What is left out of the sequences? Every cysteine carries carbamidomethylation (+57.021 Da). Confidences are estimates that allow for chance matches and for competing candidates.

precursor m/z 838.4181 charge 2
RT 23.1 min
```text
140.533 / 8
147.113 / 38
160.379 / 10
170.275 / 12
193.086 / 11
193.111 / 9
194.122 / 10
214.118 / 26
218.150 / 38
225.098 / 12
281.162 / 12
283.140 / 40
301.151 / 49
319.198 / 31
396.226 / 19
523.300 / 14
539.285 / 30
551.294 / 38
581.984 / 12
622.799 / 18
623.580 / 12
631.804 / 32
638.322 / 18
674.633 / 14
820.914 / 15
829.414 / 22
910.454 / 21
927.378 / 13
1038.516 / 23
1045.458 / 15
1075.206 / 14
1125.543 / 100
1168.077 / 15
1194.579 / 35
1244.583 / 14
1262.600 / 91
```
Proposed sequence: VNSIHSQEELGYTAK
How sure: high, 99%
Mods: none | Calculated mass: 1674.8213 Da | Mass error: +0.2 ppm | Cleavages seen: 11 of 14 | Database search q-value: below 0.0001 | From protein: DNA ligase (ligA, A5FE87) | Organism: Flavobacterium johnsoniae | Order not shown by the fragments: V1-N2, E8-L10
Explained peaks: 147.113 = y_1; 214.118 = b_2; 218.150 = y_2; 225.098 = internal-HS; 283.140 = b_3-H2O; 301.151 = b_3; 319.198 = y_3; 396.226 = b_4-H2O; 523.300 = a_5; 539.285 = y_5; 551.294 = b_5; 622.799 = y_11-H2O 2+; 631.804 = y_11 2+; 638.322 = b_6; 829.414 = parent-H2O 2+; 910.454 = y_8; 1038.516 = y_9; 1125.543 = y_10; 1194.579 = b_11; 1244.583 = y_11-H2O; 1262.600 = y_11

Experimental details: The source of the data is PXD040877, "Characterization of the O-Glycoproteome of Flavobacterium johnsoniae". Sample from Flavobacterium johnsoniae UW101. Recorded for this sample: strain: UW101; extract: SDS-PAGE gel bands, trypsin digest. Cleaved with trypsin. Analysis was carried out on Orbitrap Fusion Lumos.